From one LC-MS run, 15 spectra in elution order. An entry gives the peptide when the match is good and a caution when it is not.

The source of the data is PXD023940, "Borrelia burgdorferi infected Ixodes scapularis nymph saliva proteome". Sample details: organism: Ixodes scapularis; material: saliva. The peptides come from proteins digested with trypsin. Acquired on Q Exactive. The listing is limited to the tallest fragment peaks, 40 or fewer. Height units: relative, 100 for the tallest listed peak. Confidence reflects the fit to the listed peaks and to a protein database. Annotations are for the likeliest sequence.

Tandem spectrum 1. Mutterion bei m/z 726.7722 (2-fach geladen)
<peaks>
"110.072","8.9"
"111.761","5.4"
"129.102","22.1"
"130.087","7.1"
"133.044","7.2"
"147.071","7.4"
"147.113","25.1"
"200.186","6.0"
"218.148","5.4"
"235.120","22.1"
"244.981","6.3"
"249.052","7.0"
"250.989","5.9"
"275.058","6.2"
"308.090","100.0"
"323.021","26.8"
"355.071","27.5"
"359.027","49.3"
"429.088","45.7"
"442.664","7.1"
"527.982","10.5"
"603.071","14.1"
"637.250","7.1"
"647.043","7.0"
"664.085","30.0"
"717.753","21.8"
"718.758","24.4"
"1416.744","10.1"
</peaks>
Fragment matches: -
Candidates: unassigned

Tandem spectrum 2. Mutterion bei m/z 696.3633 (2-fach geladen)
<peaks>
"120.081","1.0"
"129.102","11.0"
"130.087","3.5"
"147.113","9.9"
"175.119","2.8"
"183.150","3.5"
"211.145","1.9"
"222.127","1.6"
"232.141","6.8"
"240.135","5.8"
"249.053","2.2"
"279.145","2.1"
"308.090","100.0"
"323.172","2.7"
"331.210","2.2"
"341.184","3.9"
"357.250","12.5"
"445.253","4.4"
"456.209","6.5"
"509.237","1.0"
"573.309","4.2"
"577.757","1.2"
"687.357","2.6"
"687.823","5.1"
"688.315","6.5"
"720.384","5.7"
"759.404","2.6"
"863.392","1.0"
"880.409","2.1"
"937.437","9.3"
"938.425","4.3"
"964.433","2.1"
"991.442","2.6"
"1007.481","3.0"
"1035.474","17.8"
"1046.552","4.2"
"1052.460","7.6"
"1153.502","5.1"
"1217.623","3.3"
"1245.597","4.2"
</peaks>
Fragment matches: y(1) (147.113); y(3) (357.250); b(7) (863.392); b(8) (964.433); b(9) (1035.474); b(11) (1245.597); y(1)-H2O (129.102); y(1)-NH3 (130.087); b(9)-H2O^2+ (509.237); a(9) (1007.481); a(11) (1217.623); p-H2O^2+ (687.357); Imm-F (120.081)
Candidates:
* EAFRETETAPIK	80%

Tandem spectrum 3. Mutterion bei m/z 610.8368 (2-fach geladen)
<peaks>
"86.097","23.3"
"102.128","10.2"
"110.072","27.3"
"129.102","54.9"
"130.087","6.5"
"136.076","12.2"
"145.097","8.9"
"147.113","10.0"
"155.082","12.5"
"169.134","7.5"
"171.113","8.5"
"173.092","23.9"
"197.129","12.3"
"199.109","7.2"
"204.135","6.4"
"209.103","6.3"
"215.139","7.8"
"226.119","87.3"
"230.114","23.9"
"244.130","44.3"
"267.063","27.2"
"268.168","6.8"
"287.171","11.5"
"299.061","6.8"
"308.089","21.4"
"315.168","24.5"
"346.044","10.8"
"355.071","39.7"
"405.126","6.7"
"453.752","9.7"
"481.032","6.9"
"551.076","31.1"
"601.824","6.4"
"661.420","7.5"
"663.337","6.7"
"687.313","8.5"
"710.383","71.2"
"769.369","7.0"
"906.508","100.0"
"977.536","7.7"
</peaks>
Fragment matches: y(1) (147.113); y(6) (710.383); y(8) (906.508); y(8)^2+ (453.752); y(9) (977.536); b(2) (173.092); b(3) (244.130); b(4) (315.168); y(1)-H2O (129.102); y(1)-NH3 (130.087); b(2)-H2O (155.082); b(3)-H2O (226.119); a(2) (145.097); a(4) (287.171); p-H2O^2+ (601.824); PV-CO internal (169.134); PV internal (197.129); LT internal (215.139); APV internal (268.168); Imm-L/I (86.097); Imm-H (110.072)
Candidates:
* ATAAPVPDLTHK	90%

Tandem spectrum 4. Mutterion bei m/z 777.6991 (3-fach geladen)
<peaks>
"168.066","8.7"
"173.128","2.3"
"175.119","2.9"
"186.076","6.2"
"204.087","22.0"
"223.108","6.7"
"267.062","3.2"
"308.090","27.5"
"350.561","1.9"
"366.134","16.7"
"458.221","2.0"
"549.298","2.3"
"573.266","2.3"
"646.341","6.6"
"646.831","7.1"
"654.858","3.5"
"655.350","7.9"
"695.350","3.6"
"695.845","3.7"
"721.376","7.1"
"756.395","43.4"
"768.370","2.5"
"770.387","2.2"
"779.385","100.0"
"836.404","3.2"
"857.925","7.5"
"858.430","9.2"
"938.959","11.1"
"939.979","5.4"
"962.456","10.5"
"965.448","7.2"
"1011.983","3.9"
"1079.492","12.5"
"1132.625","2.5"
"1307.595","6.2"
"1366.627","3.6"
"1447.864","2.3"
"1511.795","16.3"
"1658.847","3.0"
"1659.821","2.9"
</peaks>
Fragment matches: -
Candidates: unidentified

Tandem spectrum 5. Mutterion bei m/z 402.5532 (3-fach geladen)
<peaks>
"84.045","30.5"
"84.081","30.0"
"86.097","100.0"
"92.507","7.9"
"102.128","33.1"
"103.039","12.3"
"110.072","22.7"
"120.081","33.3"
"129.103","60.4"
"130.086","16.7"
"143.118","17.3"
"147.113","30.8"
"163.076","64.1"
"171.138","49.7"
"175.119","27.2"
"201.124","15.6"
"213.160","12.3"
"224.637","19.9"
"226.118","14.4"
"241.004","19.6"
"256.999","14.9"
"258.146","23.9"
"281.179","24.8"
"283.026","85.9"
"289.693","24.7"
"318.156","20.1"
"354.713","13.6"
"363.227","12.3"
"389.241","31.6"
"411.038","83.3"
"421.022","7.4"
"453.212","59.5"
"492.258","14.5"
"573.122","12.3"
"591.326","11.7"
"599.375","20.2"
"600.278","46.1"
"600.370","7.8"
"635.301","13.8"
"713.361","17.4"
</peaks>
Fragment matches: -
Candidates: no peptide assigned

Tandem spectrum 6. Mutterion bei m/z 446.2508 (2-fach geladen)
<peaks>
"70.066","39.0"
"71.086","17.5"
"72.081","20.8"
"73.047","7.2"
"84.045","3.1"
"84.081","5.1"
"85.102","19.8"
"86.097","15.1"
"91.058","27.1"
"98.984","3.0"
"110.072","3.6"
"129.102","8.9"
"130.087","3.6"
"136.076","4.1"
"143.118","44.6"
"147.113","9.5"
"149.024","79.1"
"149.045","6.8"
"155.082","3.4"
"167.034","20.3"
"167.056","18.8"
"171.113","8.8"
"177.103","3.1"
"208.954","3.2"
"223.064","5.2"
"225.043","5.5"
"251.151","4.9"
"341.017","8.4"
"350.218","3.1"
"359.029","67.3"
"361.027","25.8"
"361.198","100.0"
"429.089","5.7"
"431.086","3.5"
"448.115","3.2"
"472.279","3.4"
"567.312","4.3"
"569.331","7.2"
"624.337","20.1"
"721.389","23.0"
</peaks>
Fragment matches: -
Candidates: no confident match

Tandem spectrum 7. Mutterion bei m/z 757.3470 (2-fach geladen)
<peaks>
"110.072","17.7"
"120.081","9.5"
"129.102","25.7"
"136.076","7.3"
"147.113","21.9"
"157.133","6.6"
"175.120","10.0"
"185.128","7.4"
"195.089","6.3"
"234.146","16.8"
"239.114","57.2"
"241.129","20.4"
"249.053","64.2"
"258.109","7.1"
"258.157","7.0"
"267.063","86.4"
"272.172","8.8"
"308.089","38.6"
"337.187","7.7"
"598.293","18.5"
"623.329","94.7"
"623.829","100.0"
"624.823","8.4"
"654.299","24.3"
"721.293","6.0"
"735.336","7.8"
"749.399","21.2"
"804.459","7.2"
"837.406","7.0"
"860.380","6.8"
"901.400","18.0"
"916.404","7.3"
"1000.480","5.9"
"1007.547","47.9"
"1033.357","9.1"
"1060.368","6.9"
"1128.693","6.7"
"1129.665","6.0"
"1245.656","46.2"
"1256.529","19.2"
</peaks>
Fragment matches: y(1) (175.120); y(5) (654.299); y(7) (916.404); y(10) (1256.529); b(2) (258.157); b(5) (598.293); b(7) (860.380); b(2)-NH3 (241.129); Imm-F (120.081)
Candidates:
* TRPQDFDATFC[+57.0215]R	70%

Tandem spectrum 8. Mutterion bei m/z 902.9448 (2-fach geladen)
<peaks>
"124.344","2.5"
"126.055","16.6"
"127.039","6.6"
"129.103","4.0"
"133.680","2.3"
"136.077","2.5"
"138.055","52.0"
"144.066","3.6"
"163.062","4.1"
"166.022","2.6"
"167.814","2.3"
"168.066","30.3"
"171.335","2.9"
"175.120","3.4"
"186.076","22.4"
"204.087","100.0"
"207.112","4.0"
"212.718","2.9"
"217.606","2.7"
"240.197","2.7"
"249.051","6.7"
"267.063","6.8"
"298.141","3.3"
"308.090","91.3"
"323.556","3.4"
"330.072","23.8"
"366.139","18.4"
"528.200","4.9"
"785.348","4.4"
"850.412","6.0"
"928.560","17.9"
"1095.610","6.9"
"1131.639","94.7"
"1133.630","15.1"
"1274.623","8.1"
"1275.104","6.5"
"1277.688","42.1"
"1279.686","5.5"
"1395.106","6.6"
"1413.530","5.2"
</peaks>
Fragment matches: -
Candidates: unassigned

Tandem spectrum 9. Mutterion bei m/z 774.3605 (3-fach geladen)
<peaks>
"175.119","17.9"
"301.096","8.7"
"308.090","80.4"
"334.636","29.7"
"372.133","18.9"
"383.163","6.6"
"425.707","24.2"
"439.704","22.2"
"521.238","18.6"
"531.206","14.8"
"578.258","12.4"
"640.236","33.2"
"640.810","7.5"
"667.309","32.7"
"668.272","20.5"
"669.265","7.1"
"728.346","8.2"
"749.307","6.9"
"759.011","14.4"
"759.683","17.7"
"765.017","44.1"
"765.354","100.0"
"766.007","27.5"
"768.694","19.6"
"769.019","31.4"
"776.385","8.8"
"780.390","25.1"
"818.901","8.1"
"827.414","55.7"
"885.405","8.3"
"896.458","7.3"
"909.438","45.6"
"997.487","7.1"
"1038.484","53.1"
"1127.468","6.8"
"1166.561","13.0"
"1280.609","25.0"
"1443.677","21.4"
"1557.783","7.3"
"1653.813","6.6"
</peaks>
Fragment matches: -
Candidates: none found

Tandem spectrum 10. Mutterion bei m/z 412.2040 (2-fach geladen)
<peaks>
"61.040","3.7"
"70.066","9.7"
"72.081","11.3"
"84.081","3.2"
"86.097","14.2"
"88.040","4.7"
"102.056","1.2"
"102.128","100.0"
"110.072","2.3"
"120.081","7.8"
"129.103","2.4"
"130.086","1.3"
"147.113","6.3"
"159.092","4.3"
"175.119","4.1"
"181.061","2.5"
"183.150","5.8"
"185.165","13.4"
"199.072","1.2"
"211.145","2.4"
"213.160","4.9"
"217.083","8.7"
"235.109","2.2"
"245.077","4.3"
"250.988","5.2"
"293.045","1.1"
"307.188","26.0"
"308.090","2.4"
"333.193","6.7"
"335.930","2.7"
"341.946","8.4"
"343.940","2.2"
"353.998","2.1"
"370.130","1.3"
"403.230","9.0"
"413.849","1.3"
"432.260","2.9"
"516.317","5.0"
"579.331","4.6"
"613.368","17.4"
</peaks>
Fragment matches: -
Candidates: no confident match

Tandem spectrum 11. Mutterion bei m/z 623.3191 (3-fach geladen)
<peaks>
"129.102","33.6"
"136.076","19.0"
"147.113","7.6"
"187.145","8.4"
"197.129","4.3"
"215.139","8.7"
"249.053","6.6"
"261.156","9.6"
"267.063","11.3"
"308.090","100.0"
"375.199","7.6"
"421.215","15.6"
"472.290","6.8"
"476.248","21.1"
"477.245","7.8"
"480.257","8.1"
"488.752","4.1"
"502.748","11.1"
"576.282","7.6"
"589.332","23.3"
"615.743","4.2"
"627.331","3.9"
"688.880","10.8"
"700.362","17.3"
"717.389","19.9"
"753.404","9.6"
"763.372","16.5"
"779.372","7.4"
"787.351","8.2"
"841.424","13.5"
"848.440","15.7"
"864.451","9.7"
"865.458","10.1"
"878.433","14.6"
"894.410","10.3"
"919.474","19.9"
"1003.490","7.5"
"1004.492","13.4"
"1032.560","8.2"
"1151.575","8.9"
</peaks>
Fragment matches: -
Candidates: unknown

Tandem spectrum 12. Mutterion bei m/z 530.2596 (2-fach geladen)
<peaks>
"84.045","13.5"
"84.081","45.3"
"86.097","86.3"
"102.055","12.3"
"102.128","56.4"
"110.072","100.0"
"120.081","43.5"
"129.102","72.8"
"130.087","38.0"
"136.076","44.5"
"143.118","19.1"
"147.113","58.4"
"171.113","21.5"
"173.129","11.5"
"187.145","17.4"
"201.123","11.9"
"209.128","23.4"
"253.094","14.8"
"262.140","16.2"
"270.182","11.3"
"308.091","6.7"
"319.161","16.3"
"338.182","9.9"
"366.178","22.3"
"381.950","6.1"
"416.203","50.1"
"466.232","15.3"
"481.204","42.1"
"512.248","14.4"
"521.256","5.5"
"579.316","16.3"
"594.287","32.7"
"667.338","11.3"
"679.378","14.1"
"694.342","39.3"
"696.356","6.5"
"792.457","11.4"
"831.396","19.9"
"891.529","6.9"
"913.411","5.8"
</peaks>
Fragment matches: -
Candidates: not identified

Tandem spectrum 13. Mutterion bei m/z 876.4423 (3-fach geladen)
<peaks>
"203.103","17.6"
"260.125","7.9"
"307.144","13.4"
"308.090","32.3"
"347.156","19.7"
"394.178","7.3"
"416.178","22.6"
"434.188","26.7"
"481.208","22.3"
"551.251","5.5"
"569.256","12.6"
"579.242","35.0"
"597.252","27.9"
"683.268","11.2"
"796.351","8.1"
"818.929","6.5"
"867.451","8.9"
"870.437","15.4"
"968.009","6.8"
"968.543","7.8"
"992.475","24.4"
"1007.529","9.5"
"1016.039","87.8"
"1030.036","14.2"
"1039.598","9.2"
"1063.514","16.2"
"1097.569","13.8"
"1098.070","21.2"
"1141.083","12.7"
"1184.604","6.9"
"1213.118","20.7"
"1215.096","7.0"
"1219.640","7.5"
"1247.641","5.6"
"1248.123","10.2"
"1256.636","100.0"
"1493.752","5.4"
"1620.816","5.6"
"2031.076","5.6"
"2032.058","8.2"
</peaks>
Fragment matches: -
Candidates: unidentified

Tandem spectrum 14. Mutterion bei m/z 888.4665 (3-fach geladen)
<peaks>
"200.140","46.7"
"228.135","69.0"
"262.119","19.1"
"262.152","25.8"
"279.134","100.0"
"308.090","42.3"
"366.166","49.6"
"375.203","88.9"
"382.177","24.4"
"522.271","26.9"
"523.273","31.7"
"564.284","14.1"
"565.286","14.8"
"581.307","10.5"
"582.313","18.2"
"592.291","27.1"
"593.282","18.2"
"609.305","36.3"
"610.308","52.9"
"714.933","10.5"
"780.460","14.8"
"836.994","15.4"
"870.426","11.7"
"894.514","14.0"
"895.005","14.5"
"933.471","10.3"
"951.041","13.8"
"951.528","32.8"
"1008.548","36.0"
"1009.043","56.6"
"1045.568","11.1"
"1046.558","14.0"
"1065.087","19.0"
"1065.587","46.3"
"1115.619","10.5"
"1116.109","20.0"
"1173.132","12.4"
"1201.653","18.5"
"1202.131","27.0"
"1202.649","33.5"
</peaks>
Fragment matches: -
Candidates: no peptide assigned

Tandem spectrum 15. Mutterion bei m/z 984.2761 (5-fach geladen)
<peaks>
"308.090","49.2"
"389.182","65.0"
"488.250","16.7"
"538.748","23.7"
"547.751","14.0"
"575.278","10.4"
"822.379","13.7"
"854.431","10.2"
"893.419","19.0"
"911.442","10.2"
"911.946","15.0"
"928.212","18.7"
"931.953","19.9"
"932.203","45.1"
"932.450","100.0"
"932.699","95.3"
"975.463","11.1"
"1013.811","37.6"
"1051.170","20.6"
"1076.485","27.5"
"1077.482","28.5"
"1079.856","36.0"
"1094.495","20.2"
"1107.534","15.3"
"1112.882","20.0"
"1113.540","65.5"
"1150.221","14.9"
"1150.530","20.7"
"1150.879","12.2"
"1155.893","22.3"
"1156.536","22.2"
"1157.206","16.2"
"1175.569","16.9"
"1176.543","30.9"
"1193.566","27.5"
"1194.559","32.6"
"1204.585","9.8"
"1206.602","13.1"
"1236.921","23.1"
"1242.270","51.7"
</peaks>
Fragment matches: -
Candidates: not identified